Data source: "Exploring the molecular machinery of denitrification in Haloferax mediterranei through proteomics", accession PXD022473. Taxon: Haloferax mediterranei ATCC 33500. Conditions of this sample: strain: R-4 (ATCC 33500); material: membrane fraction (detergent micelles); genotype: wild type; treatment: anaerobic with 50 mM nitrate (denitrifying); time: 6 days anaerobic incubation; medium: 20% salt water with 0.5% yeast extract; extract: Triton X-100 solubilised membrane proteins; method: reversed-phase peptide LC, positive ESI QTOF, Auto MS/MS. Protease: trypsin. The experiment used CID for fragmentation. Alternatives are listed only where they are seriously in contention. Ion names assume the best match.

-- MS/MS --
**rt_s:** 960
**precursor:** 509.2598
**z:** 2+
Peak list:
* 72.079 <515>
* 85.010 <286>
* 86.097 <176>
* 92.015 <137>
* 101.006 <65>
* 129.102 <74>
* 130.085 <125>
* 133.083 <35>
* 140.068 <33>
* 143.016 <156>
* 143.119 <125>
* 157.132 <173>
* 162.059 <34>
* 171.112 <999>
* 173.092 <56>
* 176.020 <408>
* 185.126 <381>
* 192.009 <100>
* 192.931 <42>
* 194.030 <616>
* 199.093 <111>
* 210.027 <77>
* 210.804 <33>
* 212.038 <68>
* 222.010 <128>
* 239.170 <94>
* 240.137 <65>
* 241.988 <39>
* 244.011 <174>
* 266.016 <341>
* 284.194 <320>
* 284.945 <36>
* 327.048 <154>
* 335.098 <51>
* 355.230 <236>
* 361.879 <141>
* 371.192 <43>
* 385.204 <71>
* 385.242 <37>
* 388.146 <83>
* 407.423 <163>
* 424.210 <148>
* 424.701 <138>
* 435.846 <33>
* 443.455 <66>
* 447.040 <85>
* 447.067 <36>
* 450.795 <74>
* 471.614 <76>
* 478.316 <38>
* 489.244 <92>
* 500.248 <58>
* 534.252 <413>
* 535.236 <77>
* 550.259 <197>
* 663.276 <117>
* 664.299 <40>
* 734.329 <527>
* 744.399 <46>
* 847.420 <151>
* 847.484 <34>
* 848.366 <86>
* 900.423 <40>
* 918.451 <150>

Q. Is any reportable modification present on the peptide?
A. Nope.

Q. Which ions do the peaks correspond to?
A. immonium V = 72.08; immonium L/I = 86.10; y1-H2O = 129.10; y1-NH3 = 130.09; a2 = 143.12; b2 = 171.11; b3 = 284.19; b4 = 355.23; int LAEG = 371.19; int ALAE = 385.20; int EGSN = 388.15; y8^2 = 424.21; y5 = 534.25; y7 = 734.33; y8 = 847.42; y9 = 918.45

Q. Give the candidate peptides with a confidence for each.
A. VALAEGSNEK (highly likely)

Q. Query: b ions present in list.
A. b2, b3 and b4.